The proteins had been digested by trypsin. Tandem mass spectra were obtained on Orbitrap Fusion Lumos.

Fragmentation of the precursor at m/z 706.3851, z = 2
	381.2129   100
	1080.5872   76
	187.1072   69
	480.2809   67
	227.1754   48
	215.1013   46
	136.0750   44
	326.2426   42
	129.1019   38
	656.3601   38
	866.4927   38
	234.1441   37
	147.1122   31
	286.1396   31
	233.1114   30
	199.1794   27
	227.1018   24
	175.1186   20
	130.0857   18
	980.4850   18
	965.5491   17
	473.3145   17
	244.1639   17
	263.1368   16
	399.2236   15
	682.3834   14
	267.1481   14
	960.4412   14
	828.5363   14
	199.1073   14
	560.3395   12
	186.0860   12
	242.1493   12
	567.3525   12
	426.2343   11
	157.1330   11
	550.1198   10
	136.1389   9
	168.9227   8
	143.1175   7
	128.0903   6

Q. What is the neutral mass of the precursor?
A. 1410.756 Da, which is the difference m/z − 1.00728 multiplied by 2.

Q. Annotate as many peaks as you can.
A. y2 233.1114, b2 215.1013, b3 286.1396, b4 399.2236, b6 656.3601, b8 866.4927, b9 965.5491, b10 1080.5872, b4-H2O 381.2129, a2 187.1072, internal EP-CO 199.1073, internal EP 227.1018

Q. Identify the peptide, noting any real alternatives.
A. DVAIKEPLVDVVD
Confidence: 99%

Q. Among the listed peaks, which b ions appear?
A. b2, b3, b4, b6, b8, b9 and b10.

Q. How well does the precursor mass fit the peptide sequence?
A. Theory gives m/z 706.3876; the error is then -3.5 ppm.

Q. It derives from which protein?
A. Protein arginine N-methyltransferase 1 (PRMT1, Q99873), residues 229 to 241.